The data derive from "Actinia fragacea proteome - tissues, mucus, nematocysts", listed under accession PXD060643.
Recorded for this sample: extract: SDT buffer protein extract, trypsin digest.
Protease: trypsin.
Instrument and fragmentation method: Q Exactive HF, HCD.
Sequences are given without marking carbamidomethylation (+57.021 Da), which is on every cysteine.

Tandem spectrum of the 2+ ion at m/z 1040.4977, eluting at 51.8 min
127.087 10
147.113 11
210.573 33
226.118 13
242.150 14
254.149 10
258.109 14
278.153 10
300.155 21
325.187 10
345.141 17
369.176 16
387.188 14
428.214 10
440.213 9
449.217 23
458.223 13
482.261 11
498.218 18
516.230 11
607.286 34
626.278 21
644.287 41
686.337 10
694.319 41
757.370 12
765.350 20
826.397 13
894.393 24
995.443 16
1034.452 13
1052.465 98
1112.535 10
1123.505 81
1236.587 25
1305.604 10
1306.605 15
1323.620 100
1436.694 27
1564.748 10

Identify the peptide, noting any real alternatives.
ADLSEQISLAGTEASGTGNMK 99%

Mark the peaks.
y1 = 147.113, int. QI = 242.150, int. EQ = 258.109, y2 = 278.153, b3 = 300.155, int. SEQ = 345.141, b4-H2O = 369.176, b4 = 387.188, y4 = 449.217, int. LSEQ = 458.223, b5 = 516.230, y6 = 607.286, b6-H2O = 626.278, b6 = 644.287, y7 = 694.319, b7 = 757.370, y8 = 765.350, b8-H2O = 826.397, y9 = 894.393, y10 = 995.443, y11-H2O = 1034.452, y11 = 1052.465, y12 = 1123.505, y13 = 1236.587, y14-H2O = 1305.604, y14-NH3 = 1306.605, y14 = 1323.620, y15 = 1436.694, y16 = 1564.748

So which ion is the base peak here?
m/z: 1323.620 | Ion: y14 | Description: the last 14 residues (SLAGTEASGTGNMK), charge 1+

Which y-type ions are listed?
y1, y2, y4, y6, y7, y8, y9, y10, y11, y12, y13, y14, y15 and y16.

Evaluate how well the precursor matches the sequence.
Error in ppm: +0.9 (calculated m/z 1040.4968).

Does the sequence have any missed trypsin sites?
None.